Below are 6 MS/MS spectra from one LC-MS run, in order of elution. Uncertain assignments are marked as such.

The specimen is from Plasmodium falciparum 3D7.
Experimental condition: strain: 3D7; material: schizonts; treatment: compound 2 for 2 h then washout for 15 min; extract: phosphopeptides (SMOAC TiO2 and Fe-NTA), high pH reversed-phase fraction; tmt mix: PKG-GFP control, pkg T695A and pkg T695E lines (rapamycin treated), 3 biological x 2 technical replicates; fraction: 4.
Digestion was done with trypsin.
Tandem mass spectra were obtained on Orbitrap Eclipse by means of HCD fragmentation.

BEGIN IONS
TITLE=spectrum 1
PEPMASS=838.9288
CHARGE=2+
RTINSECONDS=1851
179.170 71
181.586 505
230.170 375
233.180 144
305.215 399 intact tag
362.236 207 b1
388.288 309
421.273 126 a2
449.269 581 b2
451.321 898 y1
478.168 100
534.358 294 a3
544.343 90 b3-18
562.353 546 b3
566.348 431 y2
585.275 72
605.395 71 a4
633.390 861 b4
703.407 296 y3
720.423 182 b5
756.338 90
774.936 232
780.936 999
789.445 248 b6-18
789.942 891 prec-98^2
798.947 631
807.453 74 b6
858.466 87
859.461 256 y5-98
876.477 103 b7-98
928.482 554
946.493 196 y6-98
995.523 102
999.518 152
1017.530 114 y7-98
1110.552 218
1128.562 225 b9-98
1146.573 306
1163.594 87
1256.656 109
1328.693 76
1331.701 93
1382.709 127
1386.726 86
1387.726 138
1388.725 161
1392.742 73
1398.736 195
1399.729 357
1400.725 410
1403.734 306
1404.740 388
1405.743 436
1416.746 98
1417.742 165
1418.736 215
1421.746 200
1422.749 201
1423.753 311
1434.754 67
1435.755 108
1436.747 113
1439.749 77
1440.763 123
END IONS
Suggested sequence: [TMTpro]-GSIASSS[Phospho]HDK[TMTpro]
Match probability: 0.85
Competing matches: [TMTpro]-GSIASS[Phospho]SHDK[TMTpro] - 0.10
Modifications: a TMTpro tag on the N-terminus, phosphorylation on S7 and a TMTpro tag on K10
Precursor error: +0.2 ppm
Bond coverage: 9 of 9
From protein: CCAAT-box DNA binding protein subunit B (PF3D7_0618000, C6KT20)
Precursor neutral mass: 1675.843 Da
Stretches of unproven order: none

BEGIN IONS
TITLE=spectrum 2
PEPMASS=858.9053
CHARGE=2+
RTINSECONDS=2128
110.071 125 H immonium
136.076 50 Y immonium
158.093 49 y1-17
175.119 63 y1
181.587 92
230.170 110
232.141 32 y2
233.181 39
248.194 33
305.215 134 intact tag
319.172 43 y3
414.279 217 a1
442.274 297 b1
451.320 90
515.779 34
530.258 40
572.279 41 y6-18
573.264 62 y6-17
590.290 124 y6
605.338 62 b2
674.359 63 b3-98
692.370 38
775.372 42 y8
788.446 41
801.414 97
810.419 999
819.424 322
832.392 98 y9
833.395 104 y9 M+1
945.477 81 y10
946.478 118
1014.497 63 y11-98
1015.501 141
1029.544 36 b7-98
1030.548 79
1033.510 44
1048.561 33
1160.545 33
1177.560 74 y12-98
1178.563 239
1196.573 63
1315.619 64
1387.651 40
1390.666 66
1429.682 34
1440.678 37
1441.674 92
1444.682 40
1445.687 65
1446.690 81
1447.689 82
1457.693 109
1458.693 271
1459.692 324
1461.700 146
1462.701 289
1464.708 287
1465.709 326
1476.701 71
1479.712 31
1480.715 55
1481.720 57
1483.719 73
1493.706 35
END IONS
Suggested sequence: [TMTpro]-HYS[Phospho]LGGQPSSSGR
Match probability: 0.99
Competing matches: nothing close
Modifications: a TMTpro tag on the N-terminus and phosphorylation on S3
Precursor error: +0.4 ppm
Bond coverage: 9 of 12
From protein: Uncharacterized protein (PF3D7_0702500, Q8IC42)
Precursor neutral mass: 1715.796 Da
Stretches of unproven order: G6-Q7, P8-S10

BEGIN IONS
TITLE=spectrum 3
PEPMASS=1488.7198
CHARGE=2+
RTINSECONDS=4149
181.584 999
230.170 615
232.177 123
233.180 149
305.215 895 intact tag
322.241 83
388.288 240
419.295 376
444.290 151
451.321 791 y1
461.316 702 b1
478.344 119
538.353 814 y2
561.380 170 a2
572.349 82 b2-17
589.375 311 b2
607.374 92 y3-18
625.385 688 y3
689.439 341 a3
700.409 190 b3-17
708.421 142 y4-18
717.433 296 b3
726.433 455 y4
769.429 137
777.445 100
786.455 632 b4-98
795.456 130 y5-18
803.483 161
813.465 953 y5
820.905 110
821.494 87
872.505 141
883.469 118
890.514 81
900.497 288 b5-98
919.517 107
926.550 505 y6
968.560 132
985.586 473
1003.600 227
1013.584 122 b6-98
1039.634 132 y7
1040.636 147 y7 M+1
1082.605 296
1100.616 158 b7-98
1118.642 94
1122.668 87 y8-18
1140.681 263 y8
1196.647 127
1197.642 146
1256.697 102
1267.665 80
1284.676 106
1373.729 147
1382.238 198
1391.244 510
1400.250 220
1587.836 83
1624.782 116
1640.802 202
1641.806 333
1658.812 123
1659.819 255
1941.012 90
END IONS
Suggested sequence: [TMTpro]-RQQS[Phospho]NISNS[Phospho]NQDTLLSTSSK[TMTpro]
Match probability: 0.45
Competing matches: [TMTpro]-RQQS[Phospho]NISNSNQDT[Phospho]LLSTSSK[TMTpro] - 0.35
From protein: Dynamin-like protein (PF3D7_1145400, Q8IHR4)
Precursor neutral mass: 2975.425 Da

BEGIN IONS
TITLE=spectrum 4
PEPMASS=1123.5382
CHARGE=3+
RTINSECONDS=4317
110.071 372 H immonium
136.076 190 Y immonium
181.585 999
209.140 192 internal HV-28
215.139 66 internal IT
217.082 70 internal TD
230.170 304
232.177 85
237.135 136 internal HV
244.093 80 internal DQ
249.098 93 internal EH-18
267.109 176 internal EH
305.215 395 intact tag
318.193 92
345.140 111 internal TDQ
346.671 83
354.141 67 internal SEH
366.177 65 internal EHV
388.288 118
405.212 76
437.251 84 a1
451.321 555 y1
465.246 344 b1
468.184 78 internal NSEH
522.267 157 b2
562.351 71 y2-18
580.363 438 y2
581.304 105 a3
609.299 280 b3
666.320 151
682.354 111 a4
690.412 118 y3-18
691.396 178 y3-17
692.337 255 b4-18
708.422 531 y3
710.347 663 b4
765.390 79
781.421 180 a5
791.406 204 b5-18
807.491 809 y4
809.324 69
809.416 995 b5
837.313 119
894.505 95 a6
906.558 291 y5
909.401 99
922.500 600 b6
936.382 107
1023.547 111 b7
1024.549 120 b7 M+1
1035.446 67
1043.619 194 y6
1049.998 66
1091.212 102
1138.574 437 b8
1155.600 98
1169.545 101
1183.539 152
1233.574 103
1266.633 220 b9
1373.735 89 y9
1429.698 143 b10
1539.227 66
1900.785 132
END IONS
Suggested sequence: [TMTpro]-C[Carbamidomethyl]GSTVITDQYVS[Phospho]GQDNSEHVVQEK[TMTpro]
Match probability: 0.90
Competing matches: [TMTpro]-C[Carbamidomethyl]GSTVITDQYVSGQDNS[Phospho]EHVVQEK[TMTpro] - 0.05
Modifications: a TMTpro tag on the N-terminus, carbamidomethylation on C1, phosphorylation on S12 and a TMTpro tag on K24
Precursor error: +1.2 ppm
Bond coverage: 17 of 23
From protein: DNA/RNA-binding protein ALBA1 (ALBA1, Q8IAX8)
Precursor neutral mass: 3367.593 Da
Stretches of unproven order: V11-D15, N16-E18

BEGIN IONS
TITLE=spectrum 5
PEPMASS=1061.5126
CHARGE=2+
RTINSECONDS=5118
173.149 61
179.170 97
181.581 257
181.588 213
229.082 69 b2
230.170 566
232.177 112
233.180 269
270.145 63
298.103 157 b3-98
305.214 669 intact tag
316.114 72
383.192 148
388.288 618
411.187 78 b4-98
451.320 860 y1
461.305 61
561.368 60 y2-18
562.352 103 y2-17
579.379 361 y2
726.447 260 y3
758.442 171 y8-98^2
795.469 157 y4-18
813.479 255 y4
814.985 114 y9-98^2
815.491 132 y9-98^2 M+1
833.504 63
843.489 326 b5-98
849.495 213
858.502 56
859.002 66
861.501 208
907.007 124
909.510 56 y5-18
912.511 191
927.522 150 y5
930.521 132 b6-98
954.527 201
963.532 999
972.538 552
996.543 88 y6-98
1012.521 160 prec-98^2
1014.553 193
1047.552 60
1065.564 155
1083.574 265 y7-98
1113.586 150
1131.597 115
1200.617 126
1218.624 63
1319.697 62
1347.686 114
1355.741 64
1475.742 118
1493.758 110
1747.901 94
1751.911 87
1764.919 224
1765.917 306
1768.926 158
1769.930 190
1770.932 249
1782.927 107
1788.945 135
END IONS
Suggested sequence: [Acetyl]-ADS[Phospho]IK[TMTpro]SS[Phospho]NSFQK[TMTpro]
Match probability: 0.60
Competing matches: [Acetyl]-ADS[Phospho]IK[TMTpro]S[Phospho]SNSFQK[TMTpro] - 0.25; [Acetyl]-ADS[Phospho]IK[TMTpro]SSNS[Phospho]FQK[TMTpro] - 0.10
From protein: Inner membrane complex protein 1c, putative (PF3D7_1003600, Q8IK01)
Precursor neutral mass: 2121.011 Da

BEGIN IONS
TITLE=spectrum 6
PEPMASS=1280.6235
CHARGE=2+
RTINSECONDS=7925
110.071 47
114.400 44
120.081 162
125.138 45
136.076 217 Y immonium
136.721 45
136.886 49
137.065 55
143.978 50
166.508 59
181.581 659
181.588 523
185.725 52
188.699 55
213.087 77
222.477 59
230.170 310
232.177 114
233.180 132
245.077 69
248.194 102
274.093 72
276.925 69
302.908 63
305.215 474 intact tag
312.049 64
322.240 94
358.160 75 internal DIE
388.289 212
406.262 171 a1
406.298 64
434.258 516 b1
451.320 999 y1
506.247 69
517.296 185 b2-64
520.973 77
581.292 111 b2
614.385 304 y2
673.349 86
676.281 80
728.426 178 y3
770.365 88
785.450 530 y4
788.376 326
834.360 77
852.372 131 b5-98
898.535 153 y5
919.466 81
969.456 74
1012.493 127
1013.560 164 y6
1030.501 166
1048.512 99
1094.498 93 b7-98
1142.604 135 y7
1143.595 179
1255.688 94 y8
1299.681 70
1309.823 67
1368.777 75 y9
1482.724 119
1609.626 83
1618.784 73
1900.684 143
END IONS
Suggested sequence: [TMTpro]-EM[Oxidation]SS[Phospho]DIEIIEDIGNYK[TMTpro]
Match probability: 0.70
Competing matches: [TMTpro]-EM[Oxidation]S[Phospho]SDIEIIEDIGNYK[TMTpro] - 0.25
From protein: DNA repair protein RAD5, putative (PF3D7_1343400, Q8IDQ5)
Precursor neutral mass: 2559.232 Da